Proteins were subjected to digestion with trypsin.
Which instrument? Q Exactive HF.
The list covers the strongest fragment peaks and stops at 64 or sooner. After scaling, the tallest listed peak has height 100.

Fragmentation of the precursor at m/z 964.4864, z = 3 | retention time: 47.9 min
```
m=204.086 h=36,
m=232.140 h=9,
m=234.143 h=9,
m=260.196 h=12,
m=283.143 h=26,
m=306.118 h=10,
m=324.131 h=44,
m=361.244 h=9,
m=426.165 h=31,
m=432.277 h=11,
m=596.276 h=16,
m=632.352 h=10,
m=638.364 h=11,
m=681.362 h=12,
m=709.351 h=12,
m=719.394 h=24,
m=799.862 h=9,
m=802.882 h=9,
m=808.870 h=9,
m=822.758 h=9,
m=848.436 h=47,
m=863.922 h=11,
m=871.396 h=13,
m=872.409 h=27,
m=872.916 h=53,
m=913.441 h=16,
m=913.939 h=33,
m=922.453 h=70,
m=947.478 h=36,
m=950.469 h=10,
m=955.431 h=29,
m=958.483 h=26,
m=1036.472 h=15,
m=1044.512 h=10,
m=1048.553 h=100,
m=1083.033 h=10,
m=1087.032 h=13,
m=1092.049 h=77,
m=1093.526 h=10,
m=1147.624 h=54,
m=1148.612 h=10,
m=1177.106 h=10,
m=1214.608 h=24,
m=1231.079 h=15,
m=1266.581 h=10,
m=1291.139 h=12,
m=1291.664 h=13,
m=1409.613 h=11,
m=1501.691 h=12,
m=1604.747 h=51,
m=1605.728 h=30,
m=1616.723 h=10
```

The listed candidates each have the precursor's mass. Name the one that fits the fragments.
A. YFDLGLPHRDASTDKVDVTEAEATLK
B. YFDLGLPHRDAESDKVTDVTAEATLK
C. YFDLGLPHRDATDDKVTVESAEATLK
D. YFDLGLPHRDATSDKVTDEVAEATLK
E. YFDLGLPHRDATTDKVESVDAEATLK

C (YFDLGLPHRDATDDKVTVESAEATLK). b and y ions with a match: 12 for A, 20 for B, 23 for C, 12 for D and 12 for E.

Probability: 0.99
Interpreted peaks:
260.196  y2
283.143  a2
361.244  y3
426.165  b3
432.277  y4
596.276  b5
632.352  y6
638.364  y12^2+
681.362  a6
709.351  b6
719.394  y7
799.862  b14-H2O^2+
808.870  b14^2+
848.436  y8
863.922  b15-H2O^2+
872.916  b15^2+
913.441  b16-H2O^2+
913.939  b16-NH3^2+
922.453  b16^2+
958.483  p-H2O^3+
1048.553  y10
1083.033  y20-H2O^2+
1087.032  b19^2+
1092.049  y20^2+
1147.624  y11
1148.612  y21^2+
1177.106  y22^2+
1214.608  b10
1291.139  y24^2+
1501.691  b13
1616.723  b14